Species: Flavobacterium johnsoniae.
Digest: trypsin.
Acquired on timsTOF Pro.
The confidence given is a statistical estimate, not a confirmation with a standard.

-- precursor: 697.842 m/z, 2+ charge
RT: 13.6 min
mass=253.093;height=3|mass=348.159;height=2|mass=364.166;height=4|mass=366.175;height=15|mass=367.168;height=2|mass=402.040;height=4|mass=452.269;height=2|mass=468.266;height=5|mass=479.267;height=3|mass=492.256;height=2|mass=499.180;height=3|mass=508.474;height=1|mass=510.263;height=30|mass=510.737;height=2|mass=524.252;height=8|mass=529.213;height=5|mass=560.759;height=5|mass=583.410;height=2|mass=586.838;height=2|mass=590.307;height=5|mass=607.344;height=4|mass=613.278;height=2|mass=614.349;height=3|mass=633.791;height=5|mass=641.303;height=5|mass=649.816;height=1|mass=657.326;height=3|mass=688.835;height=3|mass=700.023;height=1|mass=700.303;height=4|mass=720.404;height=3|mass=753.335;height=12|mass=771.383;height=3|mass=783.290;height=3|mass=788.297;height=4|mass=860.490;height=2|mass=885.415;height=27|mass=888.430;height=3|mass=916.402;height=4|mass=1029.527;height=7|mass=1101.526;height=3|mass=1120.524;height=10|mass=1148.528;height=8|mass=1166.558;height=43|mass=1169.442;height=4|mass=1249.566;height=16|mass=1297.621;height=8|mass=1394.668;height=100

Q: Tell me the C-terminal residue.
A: Lysine, i.e. K.

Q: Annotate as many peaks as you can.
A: y4 at 510.263 | y7 at 916.402 | y9 at 1166.558 | y10^2 at 641.303 | b3 at 366.175 | b4 at 479.267 | b7 at 885.415 | y4-18 at 492.256 | y9-18 at 1148.528 | b9-18 at 1101.526 | prec-18^2 at 688.835 | prec at 1394.668

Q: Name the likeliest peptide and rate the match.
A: IDHLYQDPHEK
ID confidence: 0.99

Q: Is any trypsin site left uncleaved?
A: Missed sites: 0.

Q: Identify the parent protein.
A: GDP-mannose 4,6-dehydratase (gmd, A0A1M5L362), residues 43 to 53.